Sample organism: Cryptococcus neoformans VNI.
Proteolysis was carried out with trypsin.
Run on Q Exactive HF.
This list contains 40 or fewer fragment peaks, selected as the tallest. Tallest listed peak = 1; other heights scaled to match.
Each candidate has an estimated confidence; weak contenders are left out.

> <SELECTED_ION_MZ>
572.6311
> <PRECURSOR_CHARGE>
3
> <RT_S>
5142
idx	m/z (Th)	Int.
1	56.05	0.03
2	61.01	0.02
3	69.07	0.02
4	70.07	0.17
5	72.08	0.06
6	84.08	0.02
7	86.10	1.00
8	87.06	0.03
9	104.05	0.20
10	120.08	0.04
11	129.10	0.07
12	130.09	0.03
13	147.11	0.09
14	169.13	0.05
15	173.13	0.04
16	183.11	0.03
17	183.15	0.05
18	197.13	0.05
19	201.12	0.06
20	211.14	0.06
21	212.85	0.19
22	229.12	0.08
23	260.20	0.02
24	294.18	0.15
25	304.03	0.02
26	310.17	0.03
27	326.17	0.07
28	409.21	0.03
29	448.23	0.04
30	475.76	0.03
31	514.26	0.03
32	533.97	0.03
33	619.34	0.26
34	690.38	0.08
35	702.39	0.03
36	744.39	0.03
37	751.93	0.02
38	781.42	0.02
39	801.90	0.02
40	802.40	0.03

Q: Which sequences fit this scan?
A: IDERPGLNMAPLDFK 0.99

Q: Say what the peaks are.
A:
y1 147.11
y2 294.18
y3 409.21
y5 619.34
y5 2+ 310.17
y6 690.38
y13 2+ 744.39
y14 2+ 801.90
b2 229.12
b4 514.26
b7 781.42
b8 2+ 448.23
y1-H2O 129.10
y1-NH3 130.09
a2 201.12
int. PL-CO 183.15
int. PL 211.14
int. PLD 326.17
imm. P 70.07
imm. K-NH3 84.08
imm. L/I 86.10
imm. N 87.06
imm. M 104.05
imm. F 120.08
y14 2+ M+1 802.40

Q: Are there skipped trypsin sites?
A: Zero.

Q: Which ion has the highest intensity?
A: mz=86.10; ion=imm. L/I; description=the immonium ion of leucine or isoleucine